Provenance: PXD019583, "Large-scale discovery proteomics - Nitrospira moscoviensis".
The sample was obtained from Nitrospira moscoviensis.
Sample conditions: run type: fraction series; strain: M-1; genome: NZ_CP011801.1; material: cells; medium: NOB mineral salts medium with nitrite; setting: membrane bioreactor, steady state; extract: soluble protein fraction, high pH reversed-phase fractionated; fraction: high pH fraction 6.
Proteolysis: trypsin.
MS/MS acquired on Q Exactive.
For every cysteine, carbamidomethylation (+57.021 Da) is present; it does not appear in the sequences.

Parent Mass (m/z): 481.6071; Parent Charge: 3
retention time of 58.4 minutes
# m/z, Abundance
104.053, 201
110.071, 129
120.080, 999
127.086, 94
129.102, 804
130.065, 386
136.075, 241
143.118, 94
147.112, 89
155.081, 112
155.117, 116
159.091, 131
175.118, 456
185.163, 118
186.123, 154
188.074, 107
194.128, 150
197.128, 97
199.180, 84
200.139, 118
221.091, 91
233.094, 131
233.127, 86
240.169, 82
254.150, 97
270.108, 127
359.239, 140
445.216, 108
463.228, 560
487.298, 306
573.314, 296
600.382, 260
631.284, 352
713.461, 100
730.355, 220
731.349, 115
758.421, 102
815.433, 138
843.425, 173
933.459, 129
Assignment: VMRDEVLLQLAR - 99%
Modifications: none | Elemental formula: C62H111N19O18S | Mass error: -5.6 ppm | Explained intensity: 27% | Protein: Ribonuclease D (rnd, A0A0K2GC38) | Protein positions: 244-255 | Taxon: Nitrospira moscoviensis | Observed mass: 1441.799 Da
Explained peaks: 175.118 y1 | 359.239 y3 | 487.298 y4 | 600.382 y5 | 713.461 y6 | 631.284 b5 | 730.355 b6 | 843.425 b7 | 104.053 imm M